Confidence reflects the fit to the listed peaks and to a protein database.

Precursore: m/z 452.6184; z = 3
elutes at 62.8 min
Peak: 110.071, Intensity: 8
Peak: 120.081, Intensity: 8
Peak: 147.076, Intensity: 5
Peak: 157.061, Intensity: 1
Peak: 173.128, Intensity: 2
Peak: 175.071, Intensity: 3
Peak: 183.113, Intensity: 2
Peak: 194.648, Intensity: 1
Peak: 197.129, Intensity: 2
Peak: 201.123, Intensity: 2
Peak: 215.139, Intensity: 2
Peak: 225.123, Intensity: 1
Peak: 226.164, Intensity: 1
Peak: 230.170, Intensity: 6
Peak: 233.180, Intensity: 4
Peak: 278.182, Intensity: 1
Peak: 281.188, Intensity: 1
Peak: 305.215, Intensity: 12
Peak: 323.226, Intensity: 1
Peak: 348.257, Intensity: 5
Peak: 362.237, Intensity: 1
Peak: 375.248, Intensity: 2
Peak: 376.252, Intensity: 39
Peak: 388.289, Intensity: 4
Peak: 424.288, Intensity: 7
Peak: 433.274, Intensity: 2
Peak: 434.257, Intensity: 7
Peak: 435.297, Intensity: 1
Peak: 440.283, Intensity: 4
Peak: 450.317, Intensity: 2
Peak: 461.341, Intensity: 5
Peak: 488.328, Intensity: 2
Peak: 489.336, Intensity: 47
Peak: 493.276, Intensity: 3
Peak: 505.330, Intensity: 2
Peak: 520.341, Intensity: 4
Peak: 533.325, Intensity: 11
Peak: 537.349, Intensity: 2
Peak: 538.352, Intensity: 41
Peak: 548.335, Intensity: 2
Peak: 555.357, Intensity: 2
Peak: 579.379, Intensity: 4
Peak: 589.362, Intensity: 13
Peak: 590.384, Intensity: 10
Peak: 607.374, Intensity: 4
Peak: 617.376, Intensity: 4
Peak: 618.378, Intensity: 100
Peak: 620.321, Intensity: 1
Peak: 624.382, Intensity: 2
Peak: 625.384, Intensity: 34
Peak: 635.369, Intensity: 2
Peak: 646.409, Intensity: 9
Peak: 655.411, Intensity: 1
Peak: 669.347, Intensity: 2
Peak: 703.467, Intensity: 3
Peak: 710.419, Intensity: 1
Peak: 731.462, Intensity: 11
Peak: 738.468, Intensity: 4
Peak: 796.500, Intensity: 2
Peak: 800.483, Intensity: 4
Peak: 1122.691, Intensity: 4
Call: [+304.2071]-AIELSSK[+304.2071]
Confidence: 99%
Mods: a TMTpro tag on the N-terminus and a TMTpro tag on K7
Chemical formula: C48[13C]14H108N10[15N]4O18
Calculated monoisotopic mass: 1354.8317 Da
Protein: Syntaxin-binding protein 5 (Stxbp5, Q9WU70)
Position in protein: 187-193
Fragment ions: 147.08 [internal SS-CO], 157.06 [internal SS-H2O], 173.13 [internal LS-CO], 175.07 [internal SS], 183.11 [internal LS-H2O], 201.12 [internal LS], 226.16 [y(1)^2], 305.22 [cleaved tag], 348.26 [a(1)], 376.25 [b(1)], 434.26 [y(5)^2], 461.34 [a(2)], 489.34 [b(2)], 520.34 [y(2)-H2O], 538.35 [y(2)], 590.38 [a(3)], 607.37 [y(3)-H2O], 618.38 [b(3)], 625.38 [y(3)], 703.47 [a(4)], 731.46 [b(4)], 738.47 [y(4)], 800.48 [b(5)-H2O]

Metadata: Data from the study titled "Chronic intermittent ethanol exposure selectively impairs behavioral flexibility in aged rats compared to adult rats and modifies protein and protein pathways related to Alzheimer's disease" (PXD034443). Sample species: Rattus norvegicus. Recorded for this sample: material: hippocampus; time: young adult (8 weeks old at start); tmt mix: ethanol gavage and water gavage rats; fraction: 7. The protein sample was treated with trypsin for digestion. The peptides were measured on Q Exactive HF.